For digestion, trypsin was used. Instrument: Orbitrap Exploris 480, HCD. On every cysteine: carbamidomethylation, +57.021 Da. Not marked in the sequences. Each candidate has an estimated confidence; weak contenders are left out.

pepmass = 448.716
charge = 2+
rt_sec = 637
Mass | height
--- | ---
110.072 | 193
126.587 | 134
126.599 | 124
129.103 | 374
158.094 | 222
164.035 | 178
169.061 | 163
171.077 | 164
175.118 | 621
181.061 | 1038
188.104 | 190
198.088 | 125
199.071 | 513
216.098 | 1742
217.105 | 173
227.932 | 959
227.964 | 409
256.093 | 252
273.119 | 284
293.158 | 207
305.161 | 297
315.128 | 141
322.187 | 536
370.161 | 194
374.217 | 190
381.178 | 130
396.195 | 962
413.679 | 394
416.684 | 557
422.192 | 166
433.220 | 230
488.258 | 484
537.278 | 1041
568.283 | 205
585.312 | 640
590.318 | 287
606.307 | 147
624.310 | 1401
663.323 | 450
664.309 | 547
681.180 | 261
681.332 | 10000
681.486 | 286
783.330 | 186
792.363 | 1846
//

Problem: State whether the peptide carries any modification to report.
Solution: No.

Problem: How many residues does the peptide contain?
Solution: Residue count: 8.

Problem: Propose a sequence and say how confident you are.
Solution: {"SQGSSQFR": "99%"}

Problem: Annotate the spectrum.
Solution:
y1 +R	175.12
y2 +F	322.19
y4 +SQ	537.28
y5 +S	624.31
y6 +G	681.33
b2 +SQ	216.10
b3 +G	273.12
y1-NH3	158.09
y2-NH3	305.16
y3-NH3	433.22
y6-H2O	663.32
y6-NH3	664.31
y7-NH3	792.36
y7-H2O^2+	396.20
b2-H2O	198.09
b2-NH3	199.07
b3-NH3	256.09
a2	188.10